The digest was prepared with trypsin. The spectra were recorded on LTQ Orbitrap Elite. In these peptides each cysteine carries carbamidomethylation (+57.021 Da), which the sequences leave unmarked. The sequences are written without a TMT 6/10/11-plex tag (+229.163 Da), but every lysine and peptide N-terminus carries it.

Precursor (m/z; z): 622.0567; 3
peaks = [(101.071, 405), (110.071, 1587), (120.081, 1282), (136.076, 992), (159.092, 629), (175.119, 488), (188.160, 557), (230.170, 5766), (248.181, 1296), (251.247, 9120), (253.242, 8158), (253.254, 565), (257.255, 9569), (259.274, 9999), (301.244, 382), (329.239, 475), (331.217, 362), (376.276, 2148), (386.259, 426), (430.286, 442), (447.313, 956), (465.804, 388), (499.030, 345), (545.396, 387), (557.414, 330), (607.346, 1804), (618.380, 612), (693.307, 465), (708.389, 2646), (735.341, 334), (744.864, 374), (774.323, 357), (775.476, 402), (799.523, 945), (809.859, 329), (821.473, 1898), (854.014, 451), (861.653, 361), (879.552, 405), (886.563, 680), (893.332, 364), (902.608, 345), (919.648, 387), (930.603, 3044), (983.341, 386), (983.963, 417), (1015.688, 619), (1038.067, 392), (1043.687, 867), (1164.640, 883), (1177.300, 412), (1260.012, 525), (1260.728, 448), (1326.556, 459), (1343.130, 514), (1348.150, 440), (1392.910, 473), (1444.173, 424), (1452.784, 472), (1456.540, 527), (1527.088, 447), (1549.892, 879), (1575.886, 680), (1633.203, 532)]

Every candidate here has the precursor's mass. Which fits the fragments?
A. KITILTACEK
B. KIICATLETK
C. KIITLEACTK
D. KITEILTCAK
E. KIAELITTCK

Option: D; peptide: KITEILTCAK.

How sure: 0.99
Peak labels: [(230.170, "whole tag"), (376.276, "y1"), (430.286, "y2-NH3"), (447.313, "y2"), (465.804, "b4++"), (607.346, "y3"), (708.389, "y4"), (821.473, "y5"), (902.608, "a4"), (930.603, "b4"), (1015.688, "a5"), (1043.687, "b5"), (1164.640, "y8")]